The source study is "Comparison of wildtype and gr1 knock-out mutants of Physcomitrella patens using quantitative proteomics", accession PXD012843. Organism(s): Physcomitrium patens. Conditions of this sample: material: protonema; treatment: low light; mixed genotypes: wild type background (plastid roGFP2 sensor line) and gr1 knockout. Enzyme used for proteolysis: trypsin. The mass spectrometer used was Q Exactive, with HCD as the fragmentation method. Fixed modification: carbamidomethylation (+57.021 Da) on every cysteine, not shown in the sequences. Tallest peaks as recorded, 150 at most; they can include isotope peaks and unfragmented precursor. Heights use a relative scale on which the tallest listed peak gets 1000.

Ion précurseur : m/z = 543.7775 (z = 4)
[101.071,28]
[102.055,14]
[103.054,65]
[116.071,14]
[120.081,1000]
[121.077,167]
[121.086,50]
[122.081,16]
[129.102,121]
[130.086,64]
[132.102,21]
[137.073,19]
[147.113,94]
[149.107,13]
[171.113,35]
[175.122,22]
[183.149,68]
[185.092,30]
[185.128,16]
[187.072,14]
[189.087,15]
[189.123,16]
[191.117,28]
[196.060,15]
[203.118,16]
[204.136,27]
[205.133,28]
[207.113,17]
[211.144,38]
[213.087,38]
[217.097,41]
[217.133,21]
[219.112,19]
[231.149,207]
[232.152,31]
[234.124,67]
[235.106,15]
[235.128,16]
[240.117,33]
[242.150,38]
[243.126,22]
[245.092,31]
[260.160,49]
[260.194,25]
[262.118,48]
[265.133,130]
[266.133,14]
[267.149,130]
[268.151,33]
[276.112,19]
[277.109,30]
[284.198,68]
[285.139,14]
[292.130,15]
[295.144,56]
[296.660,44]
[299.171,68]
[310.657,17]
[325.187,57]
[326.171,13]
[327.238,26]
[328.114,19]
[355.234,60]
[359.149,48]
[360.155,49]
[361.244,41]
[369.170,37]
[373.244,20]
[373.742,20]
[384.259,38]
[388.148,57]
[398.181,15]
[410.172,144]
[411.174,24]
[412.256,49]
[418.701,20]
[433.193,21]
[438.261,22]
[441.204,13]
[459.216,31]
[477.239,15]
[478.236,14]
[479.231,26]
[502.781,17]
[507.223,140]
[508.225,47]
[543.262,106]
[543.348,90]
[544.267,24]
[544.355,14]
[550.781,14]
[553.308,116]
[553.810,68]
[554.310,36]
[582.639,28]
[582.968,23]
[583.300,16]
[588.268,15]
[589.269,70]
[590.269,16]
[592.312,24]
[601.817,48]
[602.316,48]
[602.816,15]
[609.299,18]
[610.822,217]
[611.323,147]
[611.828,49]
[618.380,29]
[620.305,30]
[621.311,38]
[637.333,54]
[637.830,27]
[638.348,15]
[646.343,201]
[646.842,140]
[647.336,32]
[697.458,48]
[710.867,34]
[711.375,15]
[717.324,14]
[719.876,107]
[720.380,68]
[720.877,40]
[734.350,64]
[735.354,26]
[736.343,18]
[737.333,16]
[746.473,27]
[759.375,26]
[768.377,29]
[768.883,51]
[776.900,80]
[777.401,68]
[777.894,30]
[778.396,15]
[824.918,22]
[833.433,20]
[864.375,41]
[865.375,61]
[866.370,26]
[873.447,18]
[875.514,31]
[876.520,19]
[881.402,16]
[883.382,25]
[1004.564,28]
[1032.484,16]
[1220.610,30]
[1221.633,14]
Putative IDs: {"FFDPLNFADTEEKKETLK": "99%"}
PTMs: none
Molecular formula: C100H150N22O32
Theoretical neutral mass: 2171.0787 Da
Mass error: +1.0 ppm
Explained intensity: 62%
Protein match: Chlorophyll a-b binding protein, chloroplastic (LOC112281442, A9U3M1)
Residues: 229-246
Species: Physcomitrium patens
Peak assignments: 120.081 [imm. F], 610.822 [y10++], 646.343 [y11++], 611.323 [y10++ iso1], 410.172 [b3], 507.223 [b4], 646.842 [y11++ iso1], 267.149 [a2], 129.102 [y1-H2O], 553.308 [y9++], 719.876 [y12++], 147.113 [y1], 776.900 [y13++], 553.810 [y9++ iso1], 183.149 [internal-PL-CO], 777.401 [y13++ iso1], 720.380 [y12++ iso1], 234.124 [internal-NF-CO], 734.350 [b6], 130.086 [y1-NH3], 325.187 [internal-PLN], 295.144 [b2], 637.333 [y11-H2O++], 768.883 [y13-NH3++ iso1], 121.086 [imm. F iso1], 611.828 [y10++ iso2], 360.155 [internal-FDP], 601.817 [y10-H2O++], 262.118 [internal-NF], 602.316 [y10-H2O++ iso1], 508.225 [b4 iso1], 864.375 [b7-NH3], 361.244 [y3], 720.877 [y12++ iso2], 211.144 [internal-PL], 213.087 [internal-DP], 554.310 [y9++ iso2], 710.867 [y12-H2O++], 268.151 [a2 iso1], 875.514 [y7], 620.305 [b5], 185.092 [internal-DP-CO], 768.377 [y13-NH3++], 618.380 [y5], 191.117 [internal-FA-CO], 1004.564 [y8], 637.830 [y11-H2O++ iso1], 746.473 [y6], 735.354 [b6 iso1], 479.231 [a4], 260.194 [y2], 592.312 [a5], 411.174 [b3 iso1], 824.918 [y14-NH3++], 438.261 [y7++], 833.433 [y14++], 876.520 [y7 iso1], 219.112 [internal-FA], 873.447 [y15-NH3++], 502.781 [y8++], 881.402 [b7], 235.128 [internal-NF-CO iso1], 711.375 [y12-H2O++ iso1], 602.816 [y10-H2O++ iso2], 187.072 [internal-AD], 717.324 [b6-NH3], 102.055 [imm. E], 326.171 [internal-DPL]